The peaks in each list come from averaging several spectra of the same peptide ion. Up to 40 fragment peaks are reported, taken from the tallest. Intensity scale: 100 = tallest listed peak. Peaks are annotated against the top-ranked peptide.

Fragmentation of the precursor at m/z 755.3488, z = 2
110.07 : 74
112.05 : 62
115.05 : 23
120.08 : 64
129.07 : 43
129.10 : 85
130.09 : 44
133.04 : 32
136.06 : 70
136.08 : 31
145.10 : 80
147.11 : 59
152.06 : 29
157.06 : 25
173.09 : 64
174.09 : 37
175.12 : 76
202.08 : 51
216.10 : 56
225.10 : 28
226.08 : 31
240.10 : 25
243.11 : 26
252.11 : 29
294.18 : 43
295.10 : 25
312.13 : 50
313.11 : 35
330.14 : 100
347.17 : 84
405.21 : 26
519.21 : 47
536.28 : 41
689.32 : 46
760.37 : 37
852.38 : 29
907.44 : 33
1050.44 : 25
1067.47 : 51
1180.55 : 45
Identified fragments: 110.07 is H immonium | 120.08 is F immonium | 129.10 is y1-H2O | 130.09 is y1-NH3 | 133.04 is C(cam) immonium | 147.11 is y1 | 174.09 is a2 | 202.08 is b2 | 216.10 is int SQ | 225.10 is int SH | 243.11 is int NQ | 252.11 is int HN | 294.18 is y2 | 312.13 is b3-H2O | 313.11 is b3-NH3 | 330.14 is b3 | 405.21 is y3-NH3 | 536.28 is y4 | 689.32 is y11-H2O^2 | 760.37 is y6 | 907.44 is y7 | 1050.44 is y8-NH3 | 1067.47 is y8 | 1180.55 is y9
Top hit: NSQLC(+57.02)FSHNQFK
Certainty: confident
Modified residues: carbamidomethylation on C5; Calculated monoisotopic mass: 1508.6830 Da; Share of listed intensity explained: 60%; Cleavages seen: 8 of 11; Order not fixed by the main ion series: N1-S2, S7-H8, N9-Q10

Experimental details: Sample source (organism): Escherichia coli. Note that fragmentation was by HCD.